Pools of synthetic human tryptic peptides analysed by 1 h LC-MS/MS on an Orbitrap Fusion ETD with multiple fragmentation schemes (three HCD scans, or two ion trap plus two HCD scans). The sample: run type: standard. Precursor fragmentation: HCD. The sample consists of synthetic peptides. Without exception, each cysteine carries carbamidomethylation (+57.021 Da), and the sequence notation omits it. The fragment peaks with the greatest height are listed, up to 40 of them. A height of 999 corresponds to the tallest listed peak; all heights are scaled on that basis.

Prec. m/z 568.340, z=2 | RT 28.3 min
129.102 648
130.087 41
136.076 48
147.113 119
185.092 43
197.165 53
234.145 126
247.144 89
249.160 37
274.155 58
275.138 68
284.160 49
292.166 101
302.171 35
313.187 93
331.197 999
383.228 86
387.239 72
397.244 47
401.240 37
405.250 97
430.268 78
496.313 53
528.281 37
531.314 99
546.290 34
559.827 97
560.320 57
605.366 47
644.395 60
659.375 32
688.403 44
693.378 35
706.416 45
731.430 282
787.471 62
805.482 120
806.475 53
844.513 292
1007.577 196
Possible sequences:
- KYISITVPSK (prob. 99%)
Modifications: none; Formula: C53H90N12O15; Calculated monoisotopic mass: 1134.6649 Da; Explained intensity: 87%
What each peak is: 129.102 y1-H2O; 130.087 y1-NH3; 136.076 imm Y; 147.113 y1; 185.092 internal PS; 234.145 y2; 274.155 b2-H2O; 275.138 b2-NH3; 284.160 internal VPS; 292.166 b2; 302.171 internal SIT; 313.187 y3-H2O; 331.197 y3; 387.239 b3-H2O; 401.240 internal SITV; 405.250 b3; 430.268 y4; 531.314 y5; 559.827 p-NH3²⁺; 605.366 b5; 644.395 y6; 688.403 b6-H2O; 706.416 b6; 731.430 y7; 787.471 b7-H2O; 805.482 b7; 844.513 y8; 1007.577 y9